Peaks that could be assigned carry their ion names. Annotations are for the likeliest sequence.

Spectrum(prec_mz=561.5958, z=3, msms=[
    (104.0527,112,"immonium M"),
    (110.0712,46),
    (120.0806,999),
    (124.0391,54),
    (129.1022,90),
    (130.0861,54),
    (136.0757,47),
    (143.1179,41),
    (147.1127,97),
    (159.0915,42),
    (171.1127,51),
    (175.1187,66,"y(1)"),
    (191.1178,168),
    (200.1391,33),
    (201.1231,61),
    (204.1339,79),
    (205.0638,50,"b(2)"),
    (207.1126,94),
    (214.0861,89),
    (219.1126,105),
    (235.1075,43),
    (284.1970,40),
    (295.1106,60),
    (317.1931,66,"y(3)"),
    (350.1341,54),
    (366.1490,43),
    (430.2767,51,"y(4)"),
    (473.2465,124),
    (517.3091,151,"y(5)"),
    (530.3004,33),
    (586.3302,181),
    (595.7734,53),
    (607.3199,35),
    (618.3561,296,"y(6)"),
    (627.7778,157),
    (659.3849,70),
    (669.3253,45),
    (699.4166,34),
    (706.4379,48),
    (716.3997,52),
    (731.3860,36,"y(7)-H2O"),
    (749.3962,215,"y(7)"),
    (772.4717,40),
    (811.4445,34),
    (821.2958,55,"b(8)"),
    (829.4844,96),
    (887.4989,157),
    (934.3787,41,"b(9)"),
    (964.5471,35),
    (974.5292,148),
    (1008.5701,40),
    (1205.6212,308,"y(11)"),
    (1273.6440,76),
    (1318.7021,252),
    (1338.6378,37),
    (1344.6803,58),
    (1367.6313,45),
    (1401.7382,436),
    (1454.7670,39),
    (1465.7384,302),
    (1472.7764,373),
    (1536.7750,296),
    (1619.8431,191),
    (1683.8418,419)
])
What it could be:
1) GM(ox)ESGIDDIMTSLAAR, 99%
Calculated mass: 1681.7651 Da; Share of listed intensity explained: 19%; Backbone bonds with an ion: 9 of 15; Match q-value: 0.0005; Observed mass: 1681.766 Da

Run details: Species sampled: Nicotiana benthamiana. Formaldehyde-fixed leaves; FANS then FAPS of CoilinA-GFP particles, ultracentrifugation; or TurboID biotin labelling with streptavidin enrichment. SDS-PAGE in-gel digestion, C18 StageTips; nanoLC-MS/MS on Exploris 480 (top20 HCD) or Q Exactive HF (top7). The sample: material: leaf nuclear fractions and isolated Cajal bodies; extract: fluorescence-activated sorted nuclei and particles, crosslink reversed; method: label-free, Orbitrap Exploris 480, top20 HCD; pooled peak list. Digestion enzyme: trypsin. The peak lists were processed by MaxQuant, which moves fragments of known charge to their 1+ m/z.